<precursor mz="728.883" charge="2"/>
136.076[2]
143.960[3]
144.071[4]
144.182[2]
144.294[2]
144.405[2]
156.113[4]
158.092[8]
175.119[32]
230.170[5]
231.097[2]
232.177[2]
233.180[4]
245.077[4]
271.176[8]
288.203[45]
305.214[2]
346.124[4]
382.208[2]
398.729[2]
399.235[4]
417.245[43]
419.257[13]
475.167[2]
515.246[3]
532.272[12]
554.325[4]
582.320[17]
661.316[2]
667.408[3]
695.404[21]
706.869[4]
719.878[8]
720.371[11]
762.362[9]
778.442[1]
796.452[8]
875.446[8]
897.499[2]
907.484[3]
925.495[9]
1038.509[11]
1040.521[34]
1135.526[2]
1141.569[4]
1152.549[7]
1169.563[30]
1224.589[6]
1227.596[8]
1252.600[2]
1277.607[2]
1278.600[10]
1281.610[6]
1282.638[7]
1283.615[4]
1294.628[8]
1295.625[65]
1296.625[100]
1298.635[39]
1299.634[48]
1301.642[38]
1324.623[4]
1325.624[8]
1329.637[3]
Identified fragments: 136.08 -> Imm-Y; 158.09 -> y1-NH3; 175.12 -> y1; 231.10 -> int. TE; 245.08 -> int. ED; 271.18 -> y2-NH3; 288.20 -> y2; 305.21 -> cleaved tag; 346.12 -> int. TED; 399.24 -> y3-H2O; 417.25 -> y3; 419.26 -> b1; 475.17 -> int. TEDE; 515.25 -> y4-NH3; 532.27 -> y4; 554.33 -> a2; 582.32 -> b2; 661.32 -> y5; 667.41 -> a3; 695.40 -> b3; 719.88 -> parent-H2O^2+; 720.37 -> parent-NH3^2+; 762.36 -> y6; 778.44 -> b4-H2O; 796.45 -> b4; 875.45 -> y7; 897.50 -> a5; 907.48 -> b5-H2O; 925.50 -> b5; 1038.51 -> y8; 1040.52 -> b6; 1141.57 -> a7; 1169.56 -> b7; 1282.64 -> b8
Peptide: (tmtpro)-NYITEDELR (99%)
Formula: C57[13C]7H102N14[15N]2O22; Explained intensity: 49%; Cleavages seen: 8 of 8; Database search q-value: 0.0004; Source protein: Alpha-actinin-1 (Actn1, Q7TPR4); Organism: Mus musculus; Residues whose order the peaks leave open: none

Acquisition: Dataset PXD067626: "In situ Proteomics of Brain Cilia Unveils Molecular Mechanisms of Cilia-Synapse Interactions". Sample from Mus musculus. Sample details: extract: streptavidin-enriched biotinylated proteins; fraction: fraction 2. The digestion used trypsin. Fragmentation was done with HCD.